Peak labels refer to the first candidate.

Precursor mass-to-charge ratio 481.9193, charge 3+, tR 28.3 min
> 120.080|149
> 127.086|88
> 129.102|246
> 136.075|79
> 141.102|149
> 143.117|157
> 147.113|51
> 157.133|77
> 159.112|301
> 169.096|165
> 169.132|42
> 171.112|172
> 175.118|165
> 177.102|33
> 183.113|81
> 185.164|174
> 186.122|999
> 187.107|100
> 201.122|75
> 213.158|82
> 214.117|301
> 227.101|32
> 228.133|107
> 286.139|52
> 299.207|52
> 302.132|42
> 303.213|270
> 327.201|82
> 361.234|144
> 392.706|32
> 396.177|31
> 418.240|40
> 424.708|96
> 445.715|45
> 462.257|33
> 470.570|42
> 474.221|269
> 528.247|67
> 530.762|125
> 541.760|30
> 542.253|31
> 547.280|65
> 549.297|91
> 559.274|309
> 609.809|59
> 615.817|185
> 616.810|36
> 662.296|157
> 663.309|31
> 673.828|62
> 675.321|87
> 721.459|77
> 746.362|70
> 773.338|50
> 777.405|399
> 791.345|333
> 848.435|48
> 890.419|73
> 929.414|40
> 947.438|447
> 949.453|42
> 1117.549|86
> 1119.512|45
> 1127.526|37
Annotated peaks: y1 +R 175.118, y2 +K 303.213, y3 +D 418.240, y4 +E 547.280, y6 +ED 791.345, y6(2+) 396.177, y7 +V 890.419, y7(2+) 445.715, y8 +G 947.438, y8(2+) 474.221, y9(2+) +L 530.762, y10 +G 1117.549, y10(2+) 559.274, y11(2+) +I 615.817, b2 +NV 214.117, b3 +I 327.201, y6-18 773.338, y8-18 929.414, a2 186.122, a3 299.207, int IG-28 143.117, int IG 171.112, int VI-28 185.164, int VI 213.158, int GLG 228.133, int GVE 286.139
Candidate peptides:
#1 NVIGLGVEDEDKR (confidence 99%)
Modifications: none; Calculated monoisotopic mass: 1442.7365 Da; Intensity explained: 58%; Organism: Caenorhabditis elegans; Precursor neutral mass: 1442.736 Da; Order not fixed by the main ion series: N1-V2, E8-D9

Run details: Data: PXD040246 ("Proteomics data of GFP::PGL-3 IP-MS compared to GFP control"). Species: Caenorhabditis elegans. Recorded for this sample: material: embryos; treatment: heat stress (26 °C); extract: GFP-Trap immunoprecipitation. enzyme=trypsin. MS2 spectra: HCD, acquired on Orbitrap Exploris 480.